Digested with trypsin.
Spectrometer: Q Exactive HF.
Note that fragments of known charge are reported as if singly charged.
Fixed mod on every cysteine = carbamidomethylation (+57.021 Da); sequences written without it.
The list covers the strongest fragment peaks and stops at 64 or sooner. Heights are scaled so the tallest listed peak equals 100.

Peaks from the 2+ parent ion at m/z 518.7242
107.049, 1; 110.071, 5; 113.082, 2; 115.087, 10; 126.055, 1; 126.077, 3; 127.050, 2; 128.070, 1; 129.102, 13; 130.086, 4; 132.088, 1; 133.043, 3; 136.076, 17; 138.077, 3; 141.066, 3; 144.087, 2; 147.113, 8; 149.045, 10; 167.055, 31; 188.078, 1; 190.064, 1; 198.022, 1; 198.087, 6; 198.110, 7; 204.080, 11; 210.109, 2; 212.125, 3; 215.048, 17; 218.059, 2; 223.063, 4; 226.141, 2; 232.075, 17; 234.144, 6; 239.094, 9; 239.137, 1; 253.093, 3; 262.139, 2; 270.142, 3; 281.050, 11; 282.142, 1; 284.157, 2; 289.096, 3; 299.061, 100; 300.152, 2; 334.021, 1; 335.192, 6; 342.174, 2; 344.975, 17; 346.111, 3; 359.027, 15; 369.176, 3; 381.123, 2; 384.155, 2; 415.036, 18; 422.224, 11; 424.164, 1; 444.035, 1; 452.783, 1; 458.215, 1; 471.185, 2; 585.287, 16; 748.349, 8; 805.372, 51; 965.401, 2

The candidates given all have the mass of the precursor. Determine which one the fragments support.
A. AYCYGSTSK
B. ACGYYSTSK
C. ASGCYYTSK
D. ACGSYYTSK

The answer is B, ACGYYSTSK. Matched b and y ions stand at 5 for A, 10 for B, 4 for C and 8 for D.

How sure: 0.99
Peak labels: 129.10 y1-H2O, 130.09 y1-NH3, 133.04 imm. C(cam), 136.08 imm. Y, 147.11 y1, 204.08 a2, 232.08 b2, 234.14 y2, 289.10 b3, 335.19 y3, 381.12 int CGY, 384.16 int GYY, 422.22 y4, 471.19 int GYYS, 585.29 y5, 748.35 y6, 805.37 y7, 965.40 y8